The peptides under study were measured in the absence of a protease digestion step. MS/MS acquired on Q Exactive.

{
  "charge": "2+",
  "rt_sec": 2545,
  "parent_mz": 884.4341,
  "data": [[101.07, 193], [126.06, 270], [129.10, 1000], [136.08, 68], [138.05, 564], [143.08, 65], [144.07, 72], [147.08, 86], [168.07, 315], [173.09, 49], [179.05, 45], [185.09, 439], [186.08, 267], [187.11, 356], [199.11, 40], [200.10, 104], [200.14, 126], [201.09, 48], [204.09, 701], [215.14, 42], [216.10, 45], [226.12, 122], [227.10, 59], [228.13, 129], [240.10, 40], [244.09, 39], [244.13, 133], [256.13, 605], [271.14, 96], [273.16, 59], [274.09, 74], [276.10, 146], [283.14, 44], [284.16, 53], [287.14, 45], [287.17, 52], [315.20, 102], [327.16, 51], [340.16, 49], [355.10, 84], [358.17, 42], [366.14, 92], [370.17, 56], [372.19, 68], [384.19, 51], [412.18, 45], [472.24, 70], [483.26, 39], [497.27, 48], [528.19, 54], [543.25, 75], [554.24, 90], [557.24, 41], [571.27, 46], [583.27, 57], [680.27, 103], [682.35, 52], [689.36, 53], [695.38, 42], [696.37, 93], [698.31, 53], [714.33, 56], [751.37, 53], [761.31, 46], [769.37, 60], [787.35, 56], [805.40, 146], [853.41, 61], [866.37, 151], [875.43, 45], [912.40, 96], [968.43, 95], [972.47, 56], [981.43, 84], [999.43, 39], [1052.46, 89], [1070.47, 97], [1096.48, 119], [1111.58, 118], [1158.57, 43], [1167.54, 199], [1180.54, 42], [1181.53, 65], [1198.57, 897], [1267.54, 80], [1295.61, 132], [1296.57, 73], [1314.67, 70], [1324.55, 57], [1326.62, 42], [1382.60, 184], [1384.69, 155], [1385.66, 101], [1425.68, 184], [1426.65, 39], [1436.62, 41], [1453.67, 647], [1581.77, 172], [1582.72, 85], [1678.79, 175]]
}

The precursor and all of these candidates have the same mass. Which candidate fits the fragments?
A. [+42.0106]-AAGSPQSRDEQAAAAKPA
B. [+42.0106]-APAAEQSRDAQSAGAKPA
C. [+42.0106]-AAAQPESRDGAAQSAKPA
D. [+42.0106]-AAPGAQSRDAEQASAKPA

[+42.0106]-AAAQPESRDGAAQSAKPA, listed as C.

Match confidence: 99%
Interpreted peaks: 187.11 (y2), 315.20 (y3), 1158.57 (y12), 1384.69 (y14), 185.09 (b2), 256.13 (b3), 384.19 (b4), 853.41 (b8), 968.43 (b9), 1096.48 (b11), 1167.54 (b12), 1295.61 (b13), 1382.60 (b14), 1453.67 (b15), 1581.77 (b16), 1678.79 (b17), 1436.62 (b15-NH3), 228.13 (a3), 1425.68 (a15), 875.43 (parent-H2O²⁺), 200.10 (internal GAA), 244.09 (internal DGA), 271.14 (internal AAQ), 287.14 (internal AQS), 287.17 (internal SAK), 358.17 (internal AAQS), 101.07 (immonium Q)